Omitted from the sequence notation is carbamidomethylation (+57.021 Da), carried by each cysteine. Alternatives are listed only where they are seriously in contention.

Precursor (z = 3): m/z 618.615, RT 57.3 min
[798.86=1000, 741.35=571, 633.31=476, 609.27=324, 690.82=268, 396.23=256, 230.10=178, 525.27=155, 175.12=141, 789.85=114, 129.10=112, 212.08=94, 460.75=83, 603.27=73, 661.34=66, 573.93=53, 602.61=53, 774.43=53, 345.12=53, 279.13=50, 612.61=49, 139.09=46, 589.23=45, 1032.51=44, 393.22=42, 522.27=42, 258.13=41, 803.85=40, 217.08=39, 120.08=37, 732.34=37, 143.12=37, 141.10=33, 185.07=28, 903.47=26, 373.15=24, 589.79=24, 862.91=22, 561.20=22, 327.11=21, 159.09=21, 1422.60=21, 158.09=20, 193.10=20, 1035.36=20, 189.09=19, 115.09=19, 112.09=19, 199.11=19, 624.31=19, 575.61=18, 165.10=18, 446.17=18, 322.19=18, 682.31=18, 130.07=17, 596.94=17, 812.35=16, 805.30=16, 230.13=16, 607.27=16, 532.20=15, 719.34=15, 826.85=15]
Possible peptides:
#1 M[Oxidation]KD[Dehydrated]TDSEEEIREAFR [45%]
Observed mass: 1852.823 Da
Peak assignments: 112.09 = Imm-R-NH3 | 120.08 = Imm-F | 158.09 = y1-NH3 | 175.12 = y1 | 189.09 = TD-CO internal | 217.08 = TD internal | 258.13 = b2-H2O | 322.19 = y2 | 373.15 = b3 | 393.22 = y3 | 396.23 = y6^2 | 460.75 = y7^2 | 522.27 = y4 | 525.27 = y8^2 | 532.20 = b9^2 | 589.23 = b5 | 589.79 = y9^2 | 612.61 = precursor-H2O^3 | 624.31 = y10-H2O^2 | 633.31 = y10^2 | 661.34 = y5-NH3 | 682.31 = y11-NH3^2 | 690.82 = y11^2 | 732.34 = y12-H2O^2 | 741.35 = y12^2 | 774.43 = y6-NH3 | 789.85 = y13^2 | 805.30 = b7 | 903.47 = y7-NH3 | 1032.51 = y8-NH3

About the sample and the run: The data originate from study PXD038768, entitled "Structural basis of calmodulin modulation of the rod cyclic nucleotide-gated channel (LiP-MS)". Source species: Bos taurus. Conditions of this sample: material: rod outer segment membranes. Proteins were cut into peptides with trypsin. Fragmentation by HCD; spectra measured on Orbitrap Exploris 480.